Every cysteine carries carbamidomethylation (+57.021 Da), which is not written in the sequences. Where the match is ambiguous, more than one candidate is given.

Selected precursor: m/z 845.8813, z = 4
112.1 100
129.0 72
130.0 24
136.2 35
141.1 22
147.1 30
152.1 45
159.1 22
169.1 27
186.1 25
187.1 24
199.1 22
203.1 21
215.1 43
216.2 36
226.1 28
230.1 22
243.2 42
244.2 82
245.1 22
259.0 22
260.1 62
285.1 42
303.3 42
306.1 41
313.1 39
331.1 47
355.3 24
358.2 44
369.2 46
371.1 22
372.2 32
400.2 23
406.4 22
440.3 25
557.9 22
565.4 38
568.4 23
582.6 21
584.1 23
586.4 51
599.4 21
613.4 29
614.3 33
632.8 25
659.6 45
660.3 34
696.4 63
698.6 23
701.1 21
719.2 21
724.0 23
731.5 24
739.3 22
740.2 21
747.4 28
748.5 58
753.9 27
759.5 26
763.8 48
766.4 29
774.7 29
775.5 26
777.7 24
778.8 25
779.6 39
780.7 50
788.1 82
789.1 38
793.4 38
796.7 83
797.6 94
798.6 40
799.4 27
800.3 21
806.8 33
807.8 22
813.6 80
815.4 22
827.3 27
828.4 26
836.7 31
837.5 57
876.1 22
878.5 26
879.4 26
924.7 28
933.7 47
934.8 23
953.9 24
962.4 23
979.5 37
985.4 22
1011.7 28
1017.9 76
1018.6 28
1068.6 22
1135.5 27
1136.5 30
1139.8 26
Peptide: SDGAPASDSKPGSSEAAPSSKETPAATEAPSST[Phospho]PK (toss-up); or SDGAPASDSKPGSSEAAPSSKETPAATEAPSS[Phospho]TPK (long shot); or SDGAPASDSKPGSSEAAPSSKETPAATEAPS[Phospho]STPK (long shot)
Species: Homo sapiens
Measured neutral mass: 3379.496 Da
Assignments (best match): 244.2: y2 | 788.1: b9 | 129.0: y1-H2O | 696.4: y6 | 260.1: b3 | 586.4: b7 | 933.7: y18(2+) | 331.1: b4 | 789.1: b9 M+1 | 806.8: b18(2+) | 147.1: y1 | 226.1: y2-H2O | 879.4: y8-NH3 | 878.5: y8-H2O | 1068.6: y10 | 985.4: y30(3+) or a11 | 203.1: b2 | 701.1: b8 | 599.4: y5

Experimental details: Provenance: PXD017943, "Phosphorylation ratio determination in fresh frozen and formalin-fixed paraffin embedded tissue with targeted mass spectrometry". Source organism: Homo sapiens. The sample: material: fresh frozen brain tissue; clinical group: normal brain. Acquired on Orbitrap Fusion Lumos. Fragments were measured at unit resolution, so match them within 0.5 m/z.